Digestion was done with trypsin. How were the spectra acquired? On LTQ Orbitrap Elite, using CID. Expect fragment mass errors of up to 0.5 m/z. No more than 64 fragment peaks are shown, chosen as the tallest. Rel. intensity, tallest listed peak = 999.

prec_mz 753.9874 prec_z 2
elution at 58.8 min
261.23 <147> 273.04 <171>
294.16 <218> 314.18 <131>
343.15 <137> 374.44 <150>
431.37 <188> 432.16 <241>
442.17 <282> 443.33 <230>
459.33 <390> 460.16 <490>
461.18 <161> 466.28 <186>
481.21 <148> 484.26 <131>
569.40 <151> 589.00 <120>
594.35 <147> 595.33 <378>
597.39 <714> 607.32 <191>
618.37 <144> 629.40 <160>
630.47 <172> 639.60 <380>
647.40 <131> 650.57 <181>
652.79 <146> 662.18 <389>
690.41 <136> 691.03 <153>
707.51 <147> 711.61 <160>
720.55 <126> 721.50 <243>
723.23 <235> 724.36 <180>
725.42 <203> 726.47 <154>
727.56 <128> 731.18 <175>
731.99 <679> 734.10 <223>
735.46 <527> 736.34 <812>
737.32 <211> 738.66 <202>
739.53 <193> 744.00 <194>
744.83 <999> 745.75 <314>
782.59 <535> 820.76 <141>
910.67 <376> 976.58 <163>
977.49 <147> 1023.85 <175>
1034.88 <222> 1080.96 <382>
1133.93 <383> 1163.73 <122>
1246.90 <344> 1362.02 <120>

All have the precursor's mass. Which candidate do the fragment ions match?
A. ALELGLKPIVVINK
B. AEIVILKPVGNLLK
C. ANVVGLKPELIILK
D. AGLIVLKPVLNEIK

The answer is A, ALELGLKPIVVINK. Matched b and y ions stand at 14 for A, 3 for B, 0 for C and 1 for D.

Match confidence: confident
Marked peaks:
mz,ion
261.23,y2
314.18,b3
374.44,y3
466.28,b5-H2O
484.26,b5
569.40,a6
597.39,b6
662.18,y12 2+
707.51,b7-H2O
725.42,b7
744.83,prec-H2O 2+
782.59,y7
910.67,y8
1023.85,y9
1034.88,b10
1080.96,y10
1133.93,b11
1246.90,b12